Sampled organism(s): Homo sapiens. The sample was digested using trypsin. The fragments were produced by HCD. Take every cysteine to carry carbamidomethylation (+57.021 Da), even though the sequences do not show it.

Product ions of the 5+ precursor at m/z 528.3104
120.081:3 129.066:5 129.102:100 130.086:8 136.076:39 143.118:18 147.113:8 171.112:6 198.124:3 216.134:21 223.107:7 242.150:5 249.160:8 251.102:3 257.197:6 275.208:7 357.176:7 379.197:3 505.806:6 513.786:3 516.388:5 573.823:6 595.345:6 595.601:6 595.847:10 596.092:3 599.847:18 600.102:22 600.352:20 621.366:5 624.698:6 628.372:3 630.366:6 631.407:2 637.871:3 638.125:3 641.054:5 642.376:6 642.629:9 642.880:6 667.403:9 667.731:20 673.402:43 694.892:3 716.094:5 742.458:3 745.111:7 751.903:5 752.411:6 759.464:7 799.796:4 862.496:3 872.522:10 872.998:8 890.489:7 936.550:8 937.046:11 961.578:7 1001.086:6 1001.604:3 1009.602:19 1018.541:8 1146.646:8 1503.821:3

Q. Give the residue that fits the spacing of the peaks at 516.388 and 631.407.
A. A gap of 115.019 fits aspartate (D), residue mass 115.027.

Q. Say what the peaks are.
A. 147.11 y1; 275.21 y2; 516.39 y4; 631.41 y5; 641.05 y16^3; 1009.60 y17^2; 673.40 y17^3; 716.09 y18^3; 745.11 y19^3; 129.07 b2; 242.15 b3; 129.10 y1-H2O; 130.09 y1-NH3; 257.20 y2-H2O; 1001.09 y17-NH3^2; 379.20 b8-NH3^2; 357.18 LQD internal; 120.08 imm(F); 136.08 imm(Y)

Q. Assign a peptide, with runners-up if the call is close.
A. AGIYSKPGGYRLFVQKLQDLKKK (99%)

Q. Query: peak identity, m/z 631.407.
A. At m/z 631.407: y5, corresponding to the last 5 residues (DLKKK), charge 1+.

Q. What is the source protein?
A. Guanylate-binding protein 1 (GBP1, P32455), residues 424 to 446.